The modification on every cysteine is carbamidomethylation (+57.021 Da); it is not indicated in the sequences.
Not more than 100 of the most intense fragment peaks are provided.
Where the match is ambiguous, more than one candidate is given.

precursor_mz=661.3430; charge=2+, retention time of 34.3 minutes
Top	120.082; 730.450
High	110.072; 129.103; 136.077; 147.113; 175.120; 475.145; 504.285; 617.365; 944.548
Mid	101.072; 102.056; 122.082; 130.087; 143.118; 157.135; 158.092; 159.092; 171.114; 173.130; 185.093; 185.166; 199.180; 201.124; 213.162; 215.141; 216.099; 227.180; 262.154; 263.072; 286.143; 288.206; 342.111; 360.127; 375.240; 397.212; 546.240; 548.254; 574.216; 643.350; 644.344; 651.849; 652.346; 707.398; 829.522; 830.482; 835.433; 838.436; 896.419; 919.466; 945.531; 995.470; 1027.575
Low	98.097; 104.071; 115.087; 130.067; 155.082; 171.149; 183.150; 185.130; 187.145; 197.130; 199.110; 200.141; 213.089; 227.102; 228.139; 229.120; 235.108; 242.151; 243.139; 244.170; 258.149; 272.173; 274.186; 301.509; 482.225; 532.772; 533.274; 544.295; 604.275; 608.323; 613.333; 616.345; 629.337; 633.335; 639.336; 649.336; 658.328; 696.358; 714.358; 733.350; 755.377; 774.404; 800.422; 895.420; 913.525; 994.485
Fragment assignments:
m/z 730.450: y6
m/z 175.120: y1
m/z 475.145: b4-H2O
m/z 617.365: y5
m/z 504.285: y4
m/z 944.548: y8
m/z 375.240: y3
m/z 829.522: y7
m/z 262.154: y2
m/z 102.056: a1
m/z 574.216: b5-H2O
m/z 360.127: b3-H2O
m/z 652.346: precursor-H2O++
m/z 158.092: y1-NH3
m/z 213.089: b2-H2O
Best candidate: ETM[Oxidation]DVLLEISR (prob. 0.99)
Elemental formula: C55H96N14O21S; Monoisotopic mass: 1320.6595 Da; Protein: Mitotic-spindle organizing protein 1 (MZT1, Q08AG7); Protein's organism: Homo sapiens

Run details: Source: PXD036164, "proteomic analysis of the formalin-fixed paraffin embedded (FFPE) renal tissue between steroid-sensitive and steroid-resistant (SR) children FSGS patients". The biological source of the sample is Homo sapiens. Experimental condition: material: kidney biopsy, formalin-fixed paraffin-embedded; clinical group: focal segmental glomerulosclerosis (children). Digestion: trypsin. Data were collected with HCD fragmentation on Q Exactive HF.